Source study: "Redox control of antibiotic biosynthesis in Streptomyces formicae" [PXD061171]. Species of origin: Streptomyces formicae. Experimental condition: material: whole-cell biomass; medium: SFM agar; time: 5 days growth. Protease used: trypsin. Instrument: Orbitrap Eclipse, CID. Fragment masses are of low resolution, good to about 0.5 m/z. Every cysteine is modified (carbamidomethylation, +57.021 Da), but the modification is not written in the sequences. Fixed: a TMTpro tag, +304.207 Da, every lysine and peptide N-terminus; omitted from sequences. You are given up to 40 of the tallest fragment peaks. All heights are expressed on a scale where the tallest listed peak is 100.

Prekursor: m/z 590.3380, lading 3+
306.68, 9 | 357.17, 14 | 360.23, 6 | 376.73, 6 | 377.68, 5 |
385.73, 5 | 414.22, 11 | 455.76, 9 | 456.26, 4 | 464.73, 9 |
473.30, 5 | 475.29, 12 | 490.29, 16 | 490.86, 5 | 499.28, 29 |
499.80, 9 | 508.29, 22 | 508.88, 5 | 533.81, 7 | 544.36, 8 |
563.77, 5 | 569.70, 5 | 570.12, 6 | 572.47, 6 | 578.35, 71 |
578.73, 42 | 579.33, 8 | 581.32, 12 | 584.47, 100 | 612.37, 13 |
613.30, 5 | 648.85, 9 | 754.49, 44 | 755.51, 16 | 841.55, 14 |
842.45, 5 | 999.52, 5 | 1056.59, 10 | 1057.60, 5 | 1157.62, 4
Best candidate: VAHTGGTSPLALANR (99%)
Modified residues: only the fixed ones | Mass error: +0.3 ppm | Explained intensity: 46% | Source protein: Phenylalanine--tRNA ligase alpha subunit (pheS, A0A291Q3S0) | Position in protein: 46-60 | Taxon: Streptomyces formicae | Precursor neutral mass: 1767.992 Da | Stretches of unproven order: V1-A2, P9-L10, A13-R15
Labelled peaks:
m/z 306.68: b(3)^2
m/z 357.17: b(4)^2
m/z 360.23: y(3)
m/z 385.73: b(5)^2
m/z 414.22: b(6)^2
m/z 455.76: b(7)-H2O^2
m/z 464.73: b(7)^2
m/z 473.30: y(4)
m/z 475.29: b(2)
m/z 499.28: b(8)-H2O^2
m/z 508.29: b(8)^2
m/z 544.36: y(5)
m/z 612.37: b(3)
m/z 648.85: b(11)^2
m/z 754.49: y(7)
m/z 755.51: y(7) M+1
m/z 841.55: y(8)
m/z 842.45: y(8) M+1
m/z 999.52: y(10)
m/z 1056.59: y(11)
m/z 1057.60: y(11) M+1
m/z 1157.62: y(12)